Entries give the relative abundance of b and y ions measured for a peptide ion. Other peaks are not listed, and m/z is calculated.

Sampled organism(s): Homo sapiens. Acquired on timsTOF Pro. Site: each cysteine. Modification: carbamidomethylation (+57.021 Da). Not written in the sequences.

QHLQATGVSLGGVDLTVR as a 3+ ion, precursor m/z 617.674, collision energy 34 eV
266.125 (26) [b(2)]
375.235 (42) [y(3)]
379.209 (35) [b(3)]
461.741 (24) [b(9) 2+]
488.319 (66) [y(4)]
507.267 (22) [b(4)]
578.305 (30) [b(5)]
603.346 (49) [y(5)]
679.352 (21) [b(6)]
702.414 (3) [y(6)]
736.374 (53) [b(7)]
759.436 (42) [y(7)]
816.457 (100) [y(8)]
835.442 (8) [b(8)]
922.474 (20) [b(9)]
929.541 (24) [y(9)]
1016.573 (37) [y(10)]
1149.601 (14) [b(12)]

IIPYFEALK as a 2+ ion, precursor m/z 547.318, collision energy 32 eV
331.234 (88) [y(3)]
460.277 (62) [y(4)]
607.345 (80) [y(5)]
770.408 (85) [y(6)]
867.461 (100) [y(7)]

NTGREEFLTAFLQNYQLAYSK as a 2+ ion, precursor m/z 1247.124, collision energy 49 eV
397.208 (72) [y(3)]
468.245 (75) [y(4)]
558.263 (100) [b(5)]
687.306 (98) [b(6)]
834.374 (77) [b(7)]
947.458 (45) [b(8)]
1048.506 (47) [b(9)]
1114.553 (36) [y(9)]
1119.543 (70) [b(10)]
1227.637 (33) [y(10)]

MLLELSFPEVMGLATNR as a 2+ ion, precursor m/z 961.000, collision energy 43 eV
245.132 (85) [b(2)]
358.216 (75) [b(3)]
461.247 (38) [y(4)]
487.258 (54) [b(4)]
631.352 (51) [y(6)]
687.375 (58) [b(6)]
762.393 (100) [y(7)]
834.443 (57) [b(7)]
861.461 (92) [y(8)]
1087.556 (81) [y(10)]
1234.625 (62) [y(11)]
1321.657 (38) [y(12)]

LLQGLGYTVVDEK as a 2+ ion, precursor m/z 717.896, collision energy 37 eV
355.234 (14) [b(3)]
391.182 (42) [y(3)]
412.255 (100) [b(4)]
490.251 (58) [y(4)]
690.367 (55) [y(6)]
853.430 (59) [y(7)]
910.452 (63) [y(8)]
1023.536 (49) [y(9)]
1080.557 (51) [y(10)]
1208.616 (16) [y(11)]
1321.700 (47) [y(12)]

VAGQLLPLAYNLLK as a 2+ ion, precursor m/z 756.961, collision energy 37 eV
356.193 (42) [b(4)]
469.277 (85) [b(5)]
487.324 (89) [y(4)]
582.361 (100) [b(6)]
650.387 (65) [y(5)]
721.424 (78) [y(6)]
931.561 (54) [y(8)]
1044.645 (39) [y(9)]
1157.729 (39) [y(10)]

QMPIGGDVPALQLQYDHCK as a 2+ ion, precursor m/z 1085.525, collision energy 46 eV
470.243 (47) [b(4)]
559.229 (50) [y(4)]
699.313 (18) [b(7)]
722.293 (12) [y(5)]
798.381 (100) [b(8)]
850.351 (33) [y(6)]
963.435 (5) [y(7)]
1372.668 (37) [y(11)]